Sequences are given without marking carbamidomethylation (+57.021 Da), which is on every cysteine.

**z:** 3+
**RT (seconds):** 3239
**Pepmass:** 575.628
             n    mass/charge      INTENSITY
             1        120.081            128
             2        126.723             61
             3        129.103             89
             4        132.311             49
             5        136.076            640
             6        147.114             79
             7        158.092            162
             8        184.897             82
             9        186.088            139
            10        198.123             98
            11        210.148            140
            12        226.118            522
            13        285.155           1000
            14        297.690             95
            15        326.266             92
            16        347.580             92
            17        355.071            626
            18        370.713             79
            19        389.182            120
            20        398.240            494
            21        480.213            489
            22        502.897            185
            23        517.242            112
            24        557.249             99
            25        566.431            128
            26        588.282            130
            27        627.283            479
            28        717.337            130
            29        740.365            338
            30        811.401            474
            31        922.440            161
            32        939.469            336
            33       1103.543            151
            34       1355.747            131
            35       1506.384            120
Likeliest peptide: NAVIPQYQALFSMDK
ID confidence: firm, 99%
Chemical formula: C78H121N19O23S
Protein match: ATP-dependent clpX-like chaperone, mitochondrial (CLPX, O76031)
Protein positions: 523-537
Species: Homo sapiens
Precursor neutral mass: 1723.862 Da
Order not fixed by the main ion series: N1-A2, P5-Y7, S12-D14
Assignments:
imm(F): 120.081
y1-H2O: 129.103
imm(Y): 136.076
y1: 147.114
a2: 158.092
b2: 186.088
int PQ-CO: 198.123
int PQ: 226.118
b3: 285.155
int PQY: 389.182
b4: 398.240
y4: 480.213
int PQYQ: 517.242
int PQYQA: 588.282
y5: 627.283
y6: 740.365
y7: 811.401
y8-NH3: 922.440
y8: 939.469

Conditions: Sample: Homo sapiens. Enzymatic digestion was performed using trypsin. Precursors were fragmented using HCD.